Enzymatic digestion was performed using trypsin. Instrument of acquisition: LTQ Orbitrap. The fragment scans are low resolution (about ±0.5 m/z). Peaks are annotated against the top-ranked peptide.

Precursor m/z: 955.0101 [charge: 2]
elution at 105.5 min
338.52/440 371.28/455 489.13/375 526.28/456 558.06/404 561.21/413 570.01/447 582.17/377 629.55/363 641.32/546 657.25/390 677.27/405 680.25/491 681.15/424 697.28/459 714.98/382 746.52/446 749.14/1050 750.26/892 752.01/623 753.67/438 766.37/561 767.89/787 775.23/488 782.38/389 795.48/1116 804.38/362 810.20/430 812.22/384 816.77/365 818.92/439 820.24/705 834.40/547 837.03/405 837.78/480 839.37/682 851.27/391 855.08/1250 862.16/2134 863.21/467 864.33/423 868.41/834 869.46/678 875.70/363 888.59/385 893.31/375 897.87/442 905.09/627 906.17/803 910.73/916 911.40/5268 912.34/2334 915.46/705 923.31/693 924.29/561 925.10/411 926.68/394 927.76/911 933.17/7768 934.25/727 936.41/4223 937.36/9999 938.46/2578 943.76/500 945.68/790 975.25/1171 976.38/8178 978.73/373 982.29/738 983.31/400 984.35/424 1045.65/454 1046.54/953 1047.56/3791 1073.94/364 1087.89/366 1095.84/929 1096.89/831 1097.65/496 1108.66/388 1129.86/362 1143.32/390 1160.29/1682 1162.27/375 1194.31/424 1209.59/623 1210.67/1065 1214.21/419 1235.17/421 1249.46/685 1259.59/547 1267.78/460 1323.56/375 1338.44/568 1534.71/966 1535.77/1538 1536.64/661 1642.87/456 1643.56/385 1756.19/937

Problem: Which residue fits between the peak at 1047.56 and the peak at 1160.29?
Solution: The difference is 112.73, which corresponds to leucine or isoleucine (L/I), residue mass 113.08.

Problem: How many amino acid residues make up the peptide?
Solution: It has 17 residues.

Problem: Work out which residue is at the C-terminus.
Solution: The residue is lysine (K).

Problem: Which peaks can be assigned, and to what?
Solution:
766.37 y7
976.38 y9 +PL
1047.56 y10 +A
1160.29 y11 +L
1259.59 y12 +V
1535.77 y14 +FE
749.14 b6
862.16 b7 +L
933.17 b8 +A
1643.56 b15
834.40 a7
863.21 b7 M+1
934.25 b8 M+1
1536.64 y14 M+1

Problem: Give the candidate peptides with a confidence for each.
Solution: EMIFEVLAPLAENDAIK[Label:13C(6)]
Reliability: highly likely
Close rivals: -

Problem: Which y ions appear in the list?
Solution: y7, y9, y10, y11, y12 and y14.

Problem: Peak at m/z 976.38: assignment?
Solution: That peak, m/z 976.38, is y9: the last 9 residues (PLAENDAIK), charge 1+.